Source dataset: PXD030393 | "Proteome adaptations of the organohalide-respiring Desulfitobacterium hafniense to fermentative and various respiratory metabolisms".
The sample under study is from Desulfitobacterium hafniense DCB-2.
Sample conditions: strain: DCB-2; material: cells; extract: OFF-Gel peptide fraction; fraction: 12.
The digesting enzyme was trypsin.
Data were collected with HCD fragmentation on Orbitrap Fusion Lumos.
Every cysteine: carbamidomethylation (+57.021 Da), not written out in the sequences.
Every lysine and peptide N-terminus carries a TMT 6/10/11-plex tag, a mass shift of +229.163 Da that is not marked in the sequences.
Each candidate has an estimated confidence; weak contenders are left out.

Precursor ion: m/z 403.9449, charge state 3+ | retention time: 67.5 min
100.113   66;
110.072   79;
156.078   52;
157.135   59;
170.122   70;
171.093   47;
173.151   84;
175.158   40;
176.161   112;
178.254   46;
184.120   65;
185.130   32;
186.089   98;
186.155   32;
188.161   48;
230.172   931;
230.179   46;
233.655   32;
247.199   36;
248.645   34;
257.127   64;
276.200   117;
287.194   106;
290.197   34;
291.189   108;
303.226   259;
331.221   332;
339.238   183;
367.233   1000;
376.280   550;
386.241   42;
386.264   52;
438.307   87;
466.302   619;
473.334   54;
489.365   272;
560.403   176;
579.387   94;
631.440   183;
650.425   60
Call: HVIAALK
Match confidence: very high, 99%
Close rivals: none
Modified residues: only the fixed ones | Chemical formula: C51[13C]8H102N12[15N]2O12 | Calculated monoisotopic mass: 1208.8011 Da | Mass error: +9.7 ppm | Matched intensity: 70% | Cleavages seen: 6 of 6 | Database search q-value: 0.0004 | Source protein: Non-specific serine/threonine protein kinase (Dhaf_2499, B8FUB3) | Location: 86-92 | Order not fixed by the main ion series: none
Peak annotations: 376.280 y1, 489.365 y2, 560.403 y3, 631.440 y4, 367.233 b1, 184.120 b1++, 466.302 b2, 233.655 b2++, 579.387 b3, 290.197 b3++, 650.425 b4, 339.238 a1, 438.307 a2, 157.135 internal IA-CO, 185.130 internal IA, 110.072 immonium H, 230.172 tag ion